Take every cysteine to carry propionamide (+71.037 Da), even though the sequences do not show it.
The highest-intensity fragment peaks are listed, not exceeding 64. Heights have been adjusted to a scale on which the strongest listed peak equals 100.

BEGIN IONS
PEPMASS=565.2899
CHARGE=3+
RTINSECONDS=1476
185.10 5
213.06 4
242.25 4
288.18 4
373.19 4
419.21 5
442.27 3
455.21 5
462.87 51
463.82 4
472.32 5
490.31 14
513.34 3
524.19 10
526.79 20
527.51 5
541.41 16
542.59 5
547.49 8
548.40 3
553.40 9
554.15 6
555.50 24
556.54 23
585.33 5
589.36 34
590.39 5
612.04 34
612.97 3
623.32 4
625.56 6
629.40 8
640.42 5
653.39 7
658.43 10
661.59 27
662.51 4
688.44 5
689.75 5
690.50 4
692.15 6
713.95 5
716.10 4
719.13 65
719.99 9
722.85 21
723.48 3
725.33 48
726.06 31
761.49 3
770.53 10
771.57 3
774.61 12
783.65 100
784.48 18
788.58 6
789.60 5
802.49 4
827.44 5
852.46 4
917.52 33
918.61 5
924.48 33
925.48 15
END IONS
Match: KEDVIGKPCSEVYR
P(correct): 99%
Mods: only the fixed ones
Formula: C73H120N20O24S
Error: -1.6 ppm
Intensity explained: 51%
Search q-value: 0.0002
Fragment matches:
653.39 y5
827.44 y6
924.48 y7
462.87 y7++
526.79 y8++
555.50 y9++
612.04 y10++
661.59 y11++
719.13 y12++
783.65 y13++
373.19 b3
472.32 b4
585.33 b5
770.53 b7
629.40 b11++
419.21 y3-H2O
774.61 y13-H2O++
455.21 b4-NH3
771.57 b7 13C
925.48 y7 13C

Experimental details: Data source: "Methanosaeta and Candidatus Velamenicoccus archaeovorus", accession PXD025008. Sample details: run type: fraction series; organism: Methanosaeta and Candidatus Velamenicoccus archaeovorus (enrichment culture); material: cells; medium: methanogenic medium with limonene as carbon source; extract: 10 000 S pellet (10kS cells); fraction: gel slice 02. For digestion, trypsin was used. Acquired on LTQ Orbitrap Velos with CID. Expect fragment mass errors of up to 0.5 m/z.